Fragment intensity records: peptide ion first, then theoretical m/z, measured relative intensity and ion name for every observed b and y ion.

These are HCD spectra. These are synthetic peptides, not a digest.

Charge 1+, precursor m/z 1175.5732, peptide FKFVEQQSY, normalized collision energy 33
1028.505|9 (y8)
994.499|21 (b8)
907.467|47 (b7)
779.409|60 (b6)
753.341|5 (y6)
654.273|7 (y5)
651.350|56 (b5)
525.230|14 (y4)
522.307|45 (b4)
423.239|100 (b3)
397.172|23 (y3)
276.171|83 (b2)
269.113|22 (y2)
182.081|12 (y1)

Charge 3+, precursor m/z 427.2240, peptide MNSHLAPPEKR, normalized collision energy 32
947.542|2 (y8)
810.483|27 (y7)
697.399|50 (y6)
654.303|19 (b6)
626.362|98 (y5)
583.266|15 (b5)
574.812|13 (y10^2)
529.309|100 (y4)
517.791|6 (y9^2)
474.275|15 (y8^2)
470.182|24 (b4)
432.257|14 (y3)
405.745|1 (y7^2)
376.181|2 (b7^2)
349.203|2 (y6^2)
327.655|2 (b6^2)
313.685|51 (y5^2)
303.214|50 (y2)
292.136|6 (b5^2)
265.158|11 (y4^2)
246.091|6 (b2)
235.594|2 (b4^2)
175.119|27 (y1)

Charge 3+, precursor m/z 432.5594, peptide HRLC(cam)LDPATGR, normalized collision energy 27
795.393|17 (b6)
729.389|1 (y7)
680.366|3 (b5)
616.305|6 (y6)
579.806|3 (y10^2)
567.282|6 (b4)
501.278|77 (y5)
482.245|2 (b8^2)
446.727|3 (b7^2)
407.251|1 (b3)
404.225|14 (y4)
398.200|100 (b6^2)
340.687|7 (b5^2)
333.188|11 (y3)
308.656|2 (y6^2)
294.167|4 (b2)
284.145|13 (b4^2)
251.143|28 (y5^2)
232.140|1 (y2)
175.119|2 (y1)

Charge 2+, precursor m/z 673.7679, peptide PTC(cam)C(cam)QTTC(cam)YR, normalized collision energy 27
1249.476|57 (y9)
1172.417|2 (b9)
1148.428|100 (y8)
1009.354|2 (b8)
988.398|75 (y7)
849.323|2 (b7)
828.367|48 (y6)
748.275|4 (b6)
700.308|59 (y5)
647.228|10 (b5)
625.242|26 (y9^2)
599.261|36 (y4)
574.718|57 (y8^2)
519.169|9 (b4)
498.213|18 (y3)
494.702|6 (y7^2)
359.138|16 (b3)
338.182|10 (y2)
199.108|34 (b2)
175.119|13 (y1)

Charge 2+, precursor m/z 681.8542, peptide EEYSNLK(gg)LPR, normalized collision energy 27
1104.616|48 (y8)
1091.537|9 (b8)
978.453|9 (b7)
941.553|81 (y7)
854.521|49 (y6)
740.478|46 (y5)
736.315|11 (b6)
627.394|89 (y4)
623.231|3 (b5)
617.333|4 (y9^2)
552.812|41 (y8^2)
509.188|3 (b4)
471.280|12 (y7^2)
427.764|6 (y6^2)
422.156|11 (b3)
385.256|73 (y3)
370.742|2 (y5^2)
272.172|100 (y2)
259.092|49 (b2)
175.119|9 (y1)

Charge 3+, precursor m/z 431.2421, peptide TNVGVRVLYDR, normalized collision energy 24
665.362|1 (y5)
595.836|32 (y10^2)
566.293|2 (y4)
538.814|100 (y9^2)
489.280|98 (y8^2)
460.769|16 (y7^2)
453.209|9 (y3)
411.235|9 (y6^2)
315.166|2 (b3)
216.098|33 (b2)
175.119|8 (y1)

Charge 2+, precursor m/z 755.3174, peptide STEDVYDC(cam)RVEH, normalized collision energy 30
1354.558|45 (b11)
1321.548|24 (y10)
1192.505|23 (y9)
1077.478|23 (y8)
978.410|100 (y7)
815.346|31 (y6)
700.320|60 (y5)
661.278|36 (y10^2)
539.243|21 (y8^2)
532.225|22 (b5)
433.157|59 (b4)
285.119|17 (y2)
189.087|35 (b2)
156.077|74 (y1)

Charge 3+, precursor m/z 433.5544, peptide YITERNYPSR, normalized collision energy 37
777.389|6 (b6)
636.310|37 (y5)
568.296|34 (y9^2)
522.267|15 (y4)
511.754|100 (y8^2)
461.230|9 (y7^2)
396.709|20 (y6^2)
359.204|39 (y3)
318.659|6 (y5^2)
277.155|3 (b2)
262.151|6 (y2)
180.106|1 (y3^2)
175.119|40 (y1)

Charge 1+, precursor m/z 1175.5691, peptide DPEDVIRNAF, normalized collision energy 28
1060.542|100 (y9)
834.447|3 (y7)
825.410|1 (b7)
719.420|9 (y6)
556.225|2 (b5)

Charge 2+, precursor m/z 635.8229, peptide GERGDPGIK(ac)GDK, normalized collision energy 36
1124.533|11 (b11)
1009.506|6 (b10)
952.485|11 (b9)
928.473|2 (y9)
782.379|22 (b8)
756.425|42 (y7)
669.295|15 (b7)
659.372|2 (y6)
612.274|1 (b6)
602.351|2 (y5)
542.791|3 (y10^2)
515.221|100 (b5)
489.267|28 (y4)
476.746|2 (b9^2)
400.194|1 (b4)
335.151|1 (b7^2)
319.161|26 (y3)
262.140|12 (y2)
187.071|2 (b2)
147.113|16 (y1)

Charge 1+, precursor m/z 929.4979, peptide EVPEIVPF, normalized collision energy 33
701.387|7 (y6)
667.366|20 (b6)
568.298|100 (b5)
455.214|26 (b4)
362.207|18 (y3)
326.171|15 (b3)
263.139|69 (y2)
229.118|15 (b2)